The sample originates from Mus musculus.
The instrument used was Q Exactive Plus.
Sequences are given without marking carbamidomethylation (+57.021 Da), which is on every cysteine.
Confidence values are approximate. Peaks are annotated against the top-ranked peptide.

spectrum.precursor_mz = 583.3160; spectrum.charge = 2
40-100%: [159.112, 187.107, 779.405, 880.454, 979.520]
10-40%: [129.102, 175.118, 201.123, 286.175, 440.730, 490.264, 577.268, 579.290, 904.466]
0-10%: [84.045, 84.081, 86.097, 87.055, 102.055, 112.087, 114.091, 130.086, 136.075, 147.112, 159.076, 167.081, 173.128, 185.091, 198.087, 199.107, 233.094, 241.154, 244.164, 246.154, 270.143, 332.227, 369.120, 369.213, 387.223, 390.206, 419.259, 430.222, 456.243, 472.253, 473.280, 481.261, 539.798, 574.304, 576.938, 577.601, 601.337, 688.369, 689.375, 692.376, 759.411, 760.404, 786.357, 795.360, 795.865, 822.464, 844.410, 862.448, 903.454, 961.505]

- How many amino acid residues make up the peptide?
  11 amino acid residues.

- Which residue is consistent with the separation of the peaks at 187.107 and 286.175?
  Taking the difference yields 99.068, in agreement with valine (V), residue mass 99.068.

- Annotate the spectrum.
  147.112 = y1 +K | 332.227 = y3 +GK | 419.259 = y4 +S | 579.290 = y5 +C | 692.376 = y6 +L | 779.405 = y7 +S | 390.206 = y7^2+ | 880.454 = y8 +T | 440.730 = y8^2+ | 979.520 = y9 +V | 490.264 = y9^2+ | 539.798 = y10^2+ +V | 187.107 = b2 +SV | 286.175 = b3 +V | 387.223 = b4 +T | 129.102 = y1-H2O | 130.086 = y1-NH3 | 862.448 = y8-H2O | 961.505 = y9-H2O | 481.261 = y9-H2O^2+ | 369.213 = b4-H2O | 456.243 = b5-H2O | 159.112 = a2 | 574.304 = precursor-H2O^2+ | 173.128 = int. VT-CO | 201.123 = int. VT | 84.081 = Imm-K-NH3 | 86.097 = Imm-L/I

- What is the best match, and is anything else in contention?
  SVVTSLCSGKK
Probability: 99%

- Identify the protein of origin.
  Protein regulator of cytokinesis 1 (Prc1, Q99K43), residues 522 to 532.

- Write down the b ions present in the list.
  b2, b3 and b4.

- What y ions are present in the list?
  y1, y3, y4, y5, y6, y7, y8, y9 and y10.

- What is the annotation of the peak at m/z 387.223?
  The ion observed at m/z 387.223 is b4. It represents the first 4 residues (SVVT), charge 1+.